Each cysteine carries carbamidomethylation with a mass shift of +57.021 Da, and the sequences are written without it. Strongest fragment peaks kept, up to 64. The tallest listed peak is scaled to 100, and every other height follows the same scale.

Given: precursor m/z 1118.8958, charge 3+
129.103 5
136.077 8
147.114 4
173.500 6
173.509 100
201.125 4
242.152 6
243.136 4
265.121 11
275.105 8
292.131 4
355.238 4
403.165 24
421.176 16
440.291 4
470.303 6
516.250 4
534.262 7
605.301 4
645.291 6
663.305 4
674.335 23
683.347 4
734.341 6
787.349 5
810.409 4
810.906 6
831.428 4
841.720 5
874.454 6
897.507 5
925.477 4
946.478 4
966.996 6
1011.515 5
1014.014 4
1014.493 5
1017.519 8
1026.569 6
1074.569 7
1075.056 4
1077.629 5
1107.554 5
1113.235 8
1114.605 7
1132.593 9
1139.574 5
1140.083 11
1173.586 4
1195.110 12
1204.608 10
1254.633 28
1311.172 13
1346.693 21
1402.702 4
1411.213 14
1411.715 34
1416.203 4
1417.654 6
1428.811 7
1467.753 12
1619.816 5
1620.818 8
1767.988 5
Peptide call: EYQLEALTEMLTGQKPTGPGGAASHLPNAMNK, 0.90
Monoisotopic mass: 3353.6384 Da; Intensity explained: 57%; Bonds covered: 13 of 31; Protein match: Protein transport protein SEC23 (SEC23, P15303); Neutral mass: 3353.666 Da; Order not fixed by the main ion series: E1-Q3, T8-E9, M10-L11, G13-Q14, P16-A23, S24-L26, P27-N31
Peak labels:
147.114,y1
674.335,y6
1011.515,y9
1619.816,y17
810.409,y17++
874.454,y18++
966.996,y20++
1017.519,y21++
1139.574,y23++
1254.633,y25++
1311.172,y26++
1346.693,y27++
1411.213,y28++
1467.753,y29++
421.176,b3
534.262,b4
663.305,b5
734.341,b6
129.103,y1-H2O
1195.110,y24-H2O++
1402.702,y28-NH3++
275.105,b2-H2O
403.165,b3-H2O
516.250,b4-H2O
645.291,b5-H2O
265.121,a2
242.152,QL internal
243.136,LE internal
292.131,YQ internal
136.077,imm Y
810.906,y17++ isotope
1140.083,y23++ isotope
1411.715,y28++ isotope
1620.818,y17 isotope

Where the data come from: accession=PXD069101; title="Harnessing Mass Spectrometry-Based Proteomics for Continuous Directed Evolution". This sample is of Saccharomyces cerevisiae origin. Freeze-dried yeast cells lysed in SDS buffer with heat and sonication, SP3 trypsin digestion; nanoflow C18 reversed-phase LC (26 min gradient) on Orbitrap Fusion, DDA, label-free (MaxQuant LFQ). Proteins were subjected to digestion with trypsin. Peptide fragmentation: HCD.